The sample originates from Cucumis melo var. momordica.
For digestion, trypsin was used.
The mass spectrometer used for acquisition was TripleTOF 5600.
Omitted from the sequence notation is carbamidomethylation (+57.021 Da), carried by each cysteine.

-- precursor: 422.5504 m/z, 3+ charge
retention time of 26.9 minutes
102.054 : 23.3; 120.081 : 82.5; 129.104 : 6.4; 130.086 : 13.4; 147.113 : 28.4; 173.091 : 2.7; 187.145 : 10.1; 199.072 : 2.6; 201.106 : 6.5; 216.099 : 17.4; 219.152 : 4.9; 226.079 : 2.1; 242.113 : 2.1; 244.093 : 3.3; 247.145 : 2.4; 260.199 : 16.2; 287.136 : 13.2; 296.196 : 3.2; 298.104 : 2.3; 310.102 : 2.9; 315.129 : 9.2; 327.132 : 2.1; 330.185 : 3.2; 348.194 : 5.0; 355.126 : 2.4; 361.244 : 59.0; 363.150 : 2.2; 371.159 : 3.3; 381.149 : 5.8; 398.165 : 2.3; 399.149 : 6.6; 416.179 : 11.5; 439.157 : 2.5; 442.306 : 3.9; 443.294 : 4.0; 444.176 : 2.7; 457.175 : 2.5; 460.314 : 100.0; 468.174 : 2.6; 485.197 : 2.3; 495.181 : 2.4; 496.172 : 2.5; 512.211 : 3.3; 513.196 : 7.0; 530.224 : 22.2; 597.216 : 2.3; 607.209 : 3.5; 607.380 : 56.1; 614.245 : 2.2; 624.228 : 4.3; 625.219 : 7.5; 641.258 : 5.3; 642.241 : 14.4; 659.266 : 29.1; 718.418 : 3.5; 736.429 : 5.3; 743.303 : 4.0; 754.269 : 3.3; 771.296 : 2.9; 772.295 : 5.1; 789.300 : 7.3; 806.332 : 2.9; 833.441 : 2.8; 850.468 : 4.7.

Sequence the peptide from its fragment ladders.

Precursor m/z 422.5504, charge 3+, neutral mass 1264.629 Da.

y series | from C-terminus | start H2O + H+ (19.018):
y1 147.113: +128.095 = K
y2 260.199: +113.086 = L/I
y3 361.244: +101.045 = T
y4 460.314: +99.070 = V
y5 607.380: +147.066 = F
y6 736.429: +129.049 = E
y7 850.468: +114.039 = N
Interval from the last y ion to the full peptide (MH+): 415.17 = an unassigned stretch

b series, N-terminal residue first, counted from a proton (1.007):
b2 216.099: +215.092 = a gap consistent with N + T, or Q + S
b3 287.136: +71.037 = A
b4 416.179: +129.043 = E
b5 530.224: +114.045 = N
b6 659.266: +129.042 = E
b7 806.332: +147.066 = F

Putting the steps together: <gap 215.092>AENEFVTLK. This is not a full sequence. L = Leu or Ile.

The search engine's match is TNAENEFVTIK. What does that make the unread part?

215.092 = TN (calculated 215.091)
Peptide mass: 1264.630 Da (calculated).

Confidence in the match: 0.99
Peak assignments:
147.113 y1
260.199 y2
361.244 y3
460.314 y4
607.380 y5
736.429 y6
850.468 y7
216.099 b2
287.136 b3
416.179 b4
530.224 b5
659.266 b6
806.332 b7
129.104 y1-H2O
130.086 y1-NH3
442.306 y4-H2O
443.294 y4-NH3
718.418 y6-H2O
833.441 y7-NH3
199.072 b2-NH3
398.165 b4-H2O
399.149 b4-NH3
512.211 b5-H2O
513.196 b5-NH3
641.258 b6-H2O
642.241 b6-NH3
789.300 b7-NH3
219.152 int(FV-CO)
244.093 int(EN)
247.145 int(FV)
315.129 int(NAE)
330.185 int(FVT-H2O)
348.194 int(FVT)
444.176 int(AENE)
102.054 immonium E
120.081 immonium F